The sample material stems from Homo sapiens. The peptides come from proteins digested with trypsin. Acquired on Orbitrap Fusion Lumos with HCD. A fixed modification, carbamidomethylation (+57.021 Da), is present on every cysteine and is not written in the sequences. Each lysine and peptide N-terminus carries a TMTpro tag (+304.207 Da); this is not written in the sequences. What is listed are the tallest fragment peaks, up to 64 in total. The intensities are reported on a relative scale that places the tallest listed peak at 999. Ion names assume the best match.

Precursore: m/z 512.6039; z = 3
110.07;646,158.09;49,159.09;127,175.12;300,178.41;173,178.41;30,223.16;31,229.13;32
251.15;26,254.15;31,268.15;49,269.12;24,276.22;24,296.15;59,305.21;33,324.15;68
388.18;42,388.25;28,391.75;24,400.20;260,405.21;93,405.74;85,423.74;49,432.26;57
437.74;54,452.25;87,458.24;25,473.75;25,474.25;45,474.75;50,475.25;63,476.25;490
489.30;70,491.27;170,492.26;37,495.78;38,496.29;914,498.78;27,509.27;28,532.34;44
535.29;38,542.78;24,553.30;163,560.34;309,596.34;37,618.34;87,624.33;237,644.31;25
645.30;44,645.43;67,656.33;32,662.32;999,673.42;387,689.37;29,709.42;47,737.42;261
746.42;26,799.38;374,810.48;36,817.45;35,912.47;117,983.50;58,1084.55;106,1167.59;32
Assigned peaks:
y1 175.12
y3 405.21
y4 476.25
y5 662.32
y6 799.38
y6²⁺ 400.20
y7 912.47
y8 983.50
y8²⁺ 492.26
y9 1084.55
y9²⁺ 542.78
b1 452.25
b2 553.30
b3 624.33
b4 737.42
b5²⁺ 437.74
y1-NH3 158.09
y3-NH3 388.18
y4-H2O 458.24
y5-H2O 644.31
y5-NH3 645.30
b2-CH4SO 489.30
b2-H2O 535.29
b3-CH4SO 560.34
b4-CH4SO 673.42
b5-CH4SO 810.48
a3 596.34
a4 709.42
precursor-CH4SO³⁺ 491.27
internal LH-CO 223.16
internal LH 251.15
internal HW-CO 296.15
internal HW 324.15
imm(H) 110.07
imm(W) 159.09
tag ion 305.21
Interpretation: M(ox)TALHWATER (prob. 99%)
Theoretical neutral mass: 1534.7887 Da | Precursor error: +0.8 ppm | Explained intensity: 73% | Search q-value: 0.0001 | Source protein: GA-binding protein subunit beta-2 (GABPB2, Q8TAK5) | Protein positions: 105-114 | Neutral mass: 1534.790 Da